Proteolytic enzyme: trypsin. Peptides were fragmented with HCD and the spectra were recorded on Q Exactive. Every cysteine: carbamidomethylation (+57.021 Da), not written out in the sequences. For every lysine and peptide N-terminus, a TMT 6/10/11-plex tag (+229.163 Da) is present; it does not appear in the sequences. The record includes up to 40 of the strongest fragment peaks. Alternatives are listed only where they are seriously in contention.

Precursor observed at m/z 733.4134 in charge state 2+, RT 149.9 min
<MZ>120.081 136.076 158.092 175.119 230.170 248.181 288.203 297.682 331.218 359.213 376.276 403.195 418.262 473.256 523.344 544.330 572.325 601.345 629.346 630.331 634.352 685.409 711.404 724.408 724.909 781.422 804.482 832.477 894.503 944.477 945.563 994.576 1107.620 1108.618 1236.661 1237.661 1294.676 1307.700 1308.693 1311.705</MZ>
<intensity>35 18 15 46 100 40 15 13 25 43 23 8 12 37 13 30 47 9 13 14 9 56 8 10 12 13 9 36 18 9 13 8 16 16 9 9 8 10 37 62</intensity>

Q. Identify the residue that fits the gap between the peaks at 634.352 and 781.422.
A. The two peaks differ by 147.070; this matches phenylalanine (F), residue mass 147.068.

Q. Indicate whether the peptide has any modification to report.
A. No modifications to list.

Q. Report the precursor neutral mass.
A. 1464.812 Da, obtained as 2 × (m/z − 1.00728).

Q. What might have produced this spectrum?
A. ENVLFLTSGTR
Estimated confidence: near certain

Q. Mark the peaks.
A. 175.12 = y1 | 634.35 = y6 | 781.42 = y7 | 894.50 = y8 | 1107.62 = y10 | 359.21 = b1 | 473.26 = b2 | 572.33 = b3 | 685.41 = b4 | 832.48 = b5 | 945.56 = b6 | 158.09 = y1-NH3 | 403.20 = y4-NH3 | 331.22 = a1 | 544.33 = a3 | 804.48 = a5 | 724.41 = parent-H2O++ | 724.91 = parent-NH3++ | 120.08 = immonium F | 230.17 = intact tag | 1108.62 = y10 M+1